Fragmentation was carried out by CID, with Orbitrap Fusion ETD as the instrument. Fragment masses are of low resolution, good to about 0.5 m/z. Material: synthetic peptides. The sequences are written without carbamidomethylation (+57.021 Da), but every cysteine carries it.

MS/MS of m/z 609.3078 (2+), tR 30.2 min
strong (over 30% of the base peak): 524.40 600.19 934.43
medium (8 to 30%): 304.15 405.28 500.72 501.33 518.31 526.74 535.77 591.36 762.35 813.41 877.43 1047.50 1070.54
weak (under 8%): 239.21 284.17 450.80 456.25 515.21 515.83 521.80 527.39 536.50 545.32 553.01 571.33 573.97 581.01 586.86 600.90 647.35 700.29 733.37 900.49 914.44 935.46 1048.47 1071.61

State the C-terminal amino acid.
That is glutamate (E).

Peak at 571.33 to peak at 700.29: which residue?
The distance between the peaks is 128.96, which fits the residue mass of glutamate (E), 129.04.

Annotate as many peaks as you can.
304.15 → y2 +RE
405.28 → y3 +T
518.31 → y4 +I
647.35 → y5 +E
762.35 → y6 +D
877.43 → y7 +D
934.43 → y8 +G
1047.50 → y9 +L
524.40 → y9(2+)
573.97 → y10(2+) +V
284.17 → b3 +AVL
456.25 → b5 +GD
571.33 → b6 +D
700.29 → b7 +E
813.41 → b8 +I
914.44 → b9 +T
1070.54 → b10 +R
535.77 → b10(2+)
501.33 → y4-NH3
515.21 → y9-H2O(2+)
526.74 → b10-H2O(2+)
600.19 → p-H2O(2+)
935.46 → y8+i
1048.47 → y9+i
1071.61 → b10+i

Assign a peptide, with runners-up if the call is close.
AVLGDDEITRE (prob. 0.99)

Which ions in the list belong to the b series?
b3, b5, b6, b7, b8, b9 and b10.

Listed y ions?
y2, y3, y4, y5, y6, y7, y8, y9 and y10.

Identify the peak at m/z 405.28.
Assignment for m/z 405.28: y3, i.e. the last 3 residues (TRE), charge 1+.